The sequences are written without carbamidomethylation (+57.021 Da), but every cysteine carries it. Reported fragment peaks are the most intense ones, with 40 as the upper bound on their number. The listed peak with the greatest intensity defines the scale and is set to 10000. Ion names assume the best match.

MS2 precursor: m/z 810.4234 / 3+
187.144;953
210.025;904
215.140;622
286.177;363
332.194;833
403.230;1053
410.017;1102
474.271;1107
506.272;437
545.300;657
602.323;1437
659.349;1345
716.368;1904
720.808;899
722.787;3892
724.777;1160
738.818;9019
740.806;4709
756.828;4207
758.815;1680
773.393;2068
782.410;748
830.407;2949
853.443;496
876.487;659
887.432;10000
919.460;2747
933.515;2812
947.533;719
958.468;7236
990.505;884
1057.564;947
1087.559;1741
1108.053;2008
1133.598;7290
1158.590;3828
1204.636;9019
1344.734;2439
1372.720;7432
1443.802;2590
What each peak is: 332.194 y4 | 403.230 y5 +A | 474.271 y6 +A | 545.300 y7 +A | 602.323 y8 +G | 659.349 y9 +G | 716.368 y10 +G | 773.393 y11 +G | 830.407 y12 +G | 887.432 y13 +G | 958.468 y14 +A | 1108.053 y27^2+ | 215.140 b2 +TL | 286.177 b3 +A | 947.533 b9 | 1133.598 b11 +AD | 1204.636 b12 +A | 1372.720 b14 +PA | 187.144 a2 | 1344.734 a14
Possible peptides: {"TLASFASLRADAPAVAGGGGGGAAAGAGK": 0.99}
Molecular formula: C103H169N33O35; Precursor mass error: +1.0 ppm; Intensity explained: 57%; From protein: 3-beta hydroxysteroid dehydrogenase/isomerase domain-containing protein (CHLRE_12g518650v5, A8J664); Location: 370-398

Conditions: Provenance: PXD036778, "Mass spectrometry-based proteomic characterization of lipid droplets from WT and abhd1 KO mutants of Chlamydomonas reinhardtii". The sample originates from Chlamydomonas reinhardtii. Lipid droplets isolated by sucrose gradient flotation from French-press lysed N-starved cells, detergent and salt washed, trypsin digested, nanoLC-MS/MS on Q Exactive HF, label-free. Conditions of this sample: material: isolated lipid droplets; treatment: nitrogen starvation; genotype: abhd1-1 knockout. Peptides were generated by digestion with trypsin. MS instrument: Q Exactive HF.